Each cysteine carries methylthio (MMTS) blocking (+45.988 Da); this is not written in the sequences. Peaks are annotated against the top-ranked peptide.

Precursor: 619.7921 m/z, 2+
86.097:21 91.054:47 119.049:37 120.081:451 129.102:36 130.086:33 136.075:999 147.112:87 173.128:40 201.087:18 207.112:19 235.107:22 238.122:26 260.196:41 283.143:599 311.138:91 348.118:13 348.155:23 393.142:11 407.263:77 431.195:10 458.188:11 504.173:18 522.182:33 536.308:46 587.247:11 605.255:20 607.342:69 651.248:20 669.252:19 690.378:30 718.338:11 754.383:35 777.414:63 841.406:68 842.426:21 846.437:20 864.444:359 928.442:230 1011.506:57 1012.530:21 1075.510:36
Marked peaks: 147.112 y1 | 260.196 y2 | 407.263 y3 | 536.308 y4 | 607.342 y5 | 754.383 y6 | 841.406 y7 | 928.442 y8 | 1075.510 y9 | 311.138 b2 | 129.102 y1-H2O | 130.086 y1-NH3 | 690.378 y6-CH4SO | 777.414 y7-CH4SO | 864.444 y8-CH4SO | 1011.506 y9-CH4SO | 283.143 a2 | 201.087 int(AE) | 207.112 int(FS-CO) | 235.107 int(FS) | 348.155 int(AEF) | 393.142 int(SSM[Oxidation]A) | 86.097 imm L/I | 120.081 imm F | 136.075 imm Y
Suggested sequence: YFSSM[Oxidation]AEFLK 99%
Mods: oxidation on M5
Precursor mass error: +0.6 ppm
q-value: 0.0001

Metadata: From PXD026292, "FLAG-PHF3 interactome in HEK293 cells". The sample was taken from Homo sapiens. Digestion was done with trypsin. Precursors were fragmented using HCD; instrument: Q Exactive.